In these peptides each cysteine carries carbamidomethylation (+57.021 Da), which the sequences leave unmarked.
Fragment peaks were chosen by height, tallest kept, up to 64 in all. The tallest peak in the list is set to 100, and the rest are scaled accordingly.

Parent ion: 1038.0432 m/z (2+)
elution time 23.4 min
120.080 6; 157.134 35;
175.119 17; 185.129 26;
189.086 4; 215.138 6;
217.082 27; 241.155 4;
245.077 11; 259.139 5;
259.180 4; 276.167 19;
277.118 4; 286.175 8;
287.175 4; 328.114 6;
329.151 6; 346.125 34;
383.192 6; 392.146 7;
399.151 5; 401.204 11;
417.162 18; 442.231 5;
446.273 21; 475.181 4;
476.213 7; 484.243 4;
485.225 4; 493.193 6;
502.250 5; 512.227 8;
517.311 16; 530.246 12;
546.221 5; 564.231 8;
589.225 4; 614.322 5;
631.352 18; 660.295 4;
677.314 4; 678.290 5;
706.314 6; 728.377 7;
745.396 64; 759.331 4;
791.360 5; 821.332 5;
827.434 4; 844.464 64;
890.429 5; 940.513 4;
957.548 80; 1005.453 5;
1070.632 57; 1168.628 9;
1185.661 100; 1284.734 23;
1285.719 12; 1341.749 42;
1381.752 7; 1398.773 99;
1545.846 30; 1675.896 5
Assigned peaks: 175.12 y1; 276.17 y2; 446.27 y4; 517.31 y5; 631.35 y6; 745.40 y7; 844.46 y8; 957.55 y9; 1070.63 y10; 1185.66 y11; 1284.73 y12; 1341.75 y13; 1398.77 y14; 1545.85 y15; 185.13 b2; 286.18 b3; 401.20 b4; 530.25 b5; 677.31 b6; 791.36 b8; 890.43 b9; 1005.45 b10; 259.14 y2-NH3; 614.32 y6-NH3; 728.38 y7-NH3; 827.43 y8-NH3; 1168.63 y11-NH3; 1381.75 y14-NH3; 383.19 b4-H2O; 157.13 a2; 502.25 a5; 189.09 int TD-CO; 215.14 int IT; 217.08 int TD; 245.08 int DE; 277.12 int EF; 328.11 int TDE-H2O; 346.13 int TDE; 392.15 int DEF; 493.19 int TDEF; 120.08 Imm-F
Ranked matches:
- AITDEFGGVDILVNNAGITR: high, 99%
Modified residues: none; Calculated monoisotopic mass: 2074.0695 Da; Precursor error: +1.1 ppm; Intensity explained: 87%; Bonds covered: 17 of 19; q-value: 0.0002; Taxon: Vibrio cholerae; Observed mass: 2074.072 Da; Order not shown by the fragments: A1-I2, G17-I18

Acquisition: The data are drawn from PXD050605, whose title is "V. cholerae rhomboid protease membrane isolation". The biological material was derived from Vibrio cholerae O1 biovar El Tor str. N16961. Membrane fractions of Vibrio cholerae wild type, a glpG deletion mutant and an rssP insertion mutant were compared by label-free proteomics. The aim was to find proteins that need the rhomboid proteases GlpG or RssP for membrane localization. Proteolysis was carried out with trypsin. Which instrument? Orbitrap Fusion Lumos.